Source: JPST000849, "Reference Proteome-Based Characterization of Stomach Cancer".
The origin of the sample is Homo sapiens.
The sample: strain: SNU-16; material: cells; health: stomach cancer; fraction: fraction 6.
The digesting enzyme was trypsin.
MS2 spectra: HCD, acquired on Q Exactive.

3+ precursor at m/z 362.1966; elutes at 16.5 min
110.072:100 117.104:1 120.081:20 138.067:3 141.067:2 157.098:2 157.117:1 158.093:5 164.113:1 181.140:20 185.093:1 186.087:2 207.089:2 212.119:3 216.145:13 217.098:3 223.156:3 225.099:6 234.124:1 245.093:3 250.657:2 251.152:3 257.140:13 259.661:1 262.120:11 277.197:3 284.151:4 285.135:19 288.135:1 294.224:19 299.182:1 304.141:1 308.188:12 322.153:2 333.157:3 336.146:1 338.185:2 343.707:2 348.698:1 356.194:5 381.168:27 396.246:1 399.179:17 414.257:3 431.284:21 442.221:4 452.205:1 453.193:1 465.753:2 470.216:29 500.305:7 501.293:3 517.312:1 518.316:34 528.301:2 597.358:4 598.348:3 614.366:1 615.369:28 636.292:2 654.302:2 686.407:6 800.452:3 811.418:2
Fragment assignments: 110.072 [imm(H)]; 120.081 [imm(F)]; 157.098 [int PS-CO]; 158.093 [int NA-CO]; 164.113 [y1-NH3]; 181.140 [y1]; 185.093 [int PS]; 186.087 [int NA]; 207.089 [int SH-H2O]; 216.145 [y3²⁺]; 225.099 [int SH]; 234.124 [int FN-CO]; 250.657 [y4-H2O²⁺]; 251.152 [y4-NH3²⁺]; 257.140 [a2]; 259.661 [y4²⁺]; 262.120 [int FN]; 277.197 [y2-NH3]; 285.135 [b2]; 294.224 [y2]; 299.182 [y5-H2O²⁺]; 304.141 [int PSH-H2O]; 308.188 [y5²⁺]; 322.153 [int PSH]; 333.157 [int FNA]; 338.185 [int SHI]; 343.707 [y6²⁺]; 356.194 [precursor-H2O³⁺]; 381.168 [b3-H2O]; 399.179 [b3]; 414.257 [y3-NH3]; 431.284 [y3]; 442.221 [a4]; 452.205 [b4-H2O]; 453.193 [b4-NH3]; 465.753 [y8-NH3²⁺]; 470.216 [b4]; 500.305 [y4-H2O]; 501.293 [y4-NH3]; 518.316 [y4]; 597.358 [y5-H2O]; 598.348 [y5-NH3]; 615.369 [y5]; 636.292 [b6-H2O]; 654.302 [b6]; 686.407 [y6]; 800.452 [y7]
Proposed peptides:
- HFNAPSHIR[Label:13C(6)], probability 0.99
Error: +0.9 ppm; Bond coverage: 7 of 8; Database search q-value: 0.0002; Protein match: Large ribosomal subunit protein uL24 (RPL26, P61254); Species: Homo sapiens; Measured neutral mass: 1083.568 Da